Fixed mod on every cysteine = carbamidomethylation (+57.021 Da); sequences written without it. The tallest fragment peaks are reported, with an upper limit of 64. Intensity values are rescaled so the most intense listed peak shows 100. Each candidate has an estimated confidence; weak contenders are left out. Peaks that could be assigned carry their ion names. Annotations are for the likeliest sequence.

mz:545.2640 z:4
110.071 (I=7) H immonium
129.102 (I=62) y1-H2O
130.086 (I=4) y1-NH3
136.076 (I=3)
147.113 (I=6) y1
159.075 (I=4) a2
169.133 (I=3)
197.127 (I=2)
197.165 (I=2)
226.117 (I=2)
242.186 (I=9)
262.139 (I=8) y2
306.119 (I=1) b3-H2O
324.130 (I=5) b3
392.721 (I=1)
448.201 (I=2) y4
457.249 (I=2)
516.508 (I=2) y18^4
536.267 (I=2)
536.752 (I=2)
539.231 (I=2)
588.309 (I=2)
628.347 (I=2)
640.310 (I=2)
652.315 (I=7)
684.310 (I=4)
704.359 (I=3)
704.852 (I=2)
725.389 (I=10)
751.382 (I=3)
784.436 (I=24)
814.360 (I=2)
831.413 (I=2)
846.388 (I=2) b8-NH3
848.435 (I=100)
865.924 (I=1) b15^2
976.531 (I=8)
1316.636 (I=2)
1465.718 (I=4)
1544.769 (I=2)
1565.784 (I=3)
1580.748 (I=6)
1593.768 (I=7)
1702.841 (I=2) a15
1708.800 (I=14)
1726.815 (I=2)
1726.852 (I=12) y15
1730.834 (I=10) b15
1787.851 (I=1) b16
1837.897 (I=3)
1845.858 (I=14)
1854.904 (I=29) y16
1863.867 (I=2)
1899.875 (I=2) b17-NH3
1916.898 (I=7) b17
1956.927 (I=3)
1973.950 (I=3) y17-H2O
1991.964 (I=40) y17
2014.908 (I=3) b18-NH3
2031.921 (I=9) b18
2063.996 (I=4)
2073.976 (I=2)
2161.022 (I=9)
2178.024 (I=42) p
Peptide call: DAHQGRPTWALRPEDGEDK 0.90
Molecular formula: C92H140N30O32
Calculated monoisotopic mass: 2177.0250 Da
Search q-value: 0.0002
Observed mass: 2177.027 Da
Order taken from the database: G5-D15

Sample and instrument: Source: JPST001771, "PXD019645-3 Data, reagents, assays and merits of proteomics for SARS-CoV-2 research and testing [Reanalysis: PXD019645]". The study provides deep proteomes of cell line models used in SARS-CoV-2 research (Calu-3, Caco-2, ACE2-transfected A549, Vero E6) and follows proteome changes upon SARS-CoV-2 infection of Vero E6 cells. It also builds spectral libraries for DIA and PRM assays of viral proteins. Experimental condition: material: cells. Proteins were proteolysed with trypsin. Instrument | Orbitrap Fusion Lumos.